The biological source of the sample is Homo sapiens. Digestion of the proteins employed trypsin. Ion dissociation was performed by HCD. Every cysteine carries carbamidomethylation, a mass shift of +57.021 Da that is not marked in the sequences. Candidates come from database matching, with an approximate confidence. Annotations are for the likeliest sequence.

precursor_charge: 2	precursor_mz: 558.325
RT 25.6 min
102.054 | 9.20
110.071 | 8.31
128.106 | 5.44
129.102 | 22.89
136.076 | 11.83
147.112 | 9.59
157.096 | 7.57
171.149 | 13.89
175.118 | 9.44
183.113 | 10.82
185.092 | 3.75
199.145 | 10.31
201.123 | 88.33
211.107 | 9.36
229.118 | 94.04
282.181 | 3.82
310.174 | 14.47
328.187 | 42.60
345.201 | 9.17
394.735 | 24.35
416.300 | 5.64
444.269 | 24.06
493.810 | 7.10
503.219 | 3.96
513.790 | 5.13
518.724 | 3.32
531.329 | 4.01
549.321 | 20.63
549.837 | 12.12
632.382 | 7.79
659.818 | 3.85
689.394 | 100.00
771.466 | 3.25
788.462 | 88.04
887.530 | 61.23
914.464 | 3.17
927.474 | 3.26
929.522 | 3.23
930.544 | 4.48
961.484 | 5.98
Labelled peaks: 175.118 = y1, 416.300 = y3, 531.329 = y4, 689.394 = y6, 345.201 = y6++, 788.462 = y7, 394.735 = y7++, 887.530 = y8, 444.269 = y8++, 229.118 = b2, 328.187 = b3, 211.107 = b2-H2O, 310.174 = b3-H2O, 102.054 = a1, 201.123 = a2, 549.321 = precursor-H2O++, 129.102 = internal VG-CO, 157.096 = internal VG, 171.149 = internal VV-CO, 199.145 = internal VV
Call: EVVVGTDKLR
How sure: 99%
Elemental formula: C48H86N14O16
Monoisotopic mass: 1114.6346 Da
Cleavages seen: 6 of 9
Species: Homo sapiens
Precursor neutral mass: 1114.635 Da
Order taken from the database: E1-V2, G5-T6, K8-L9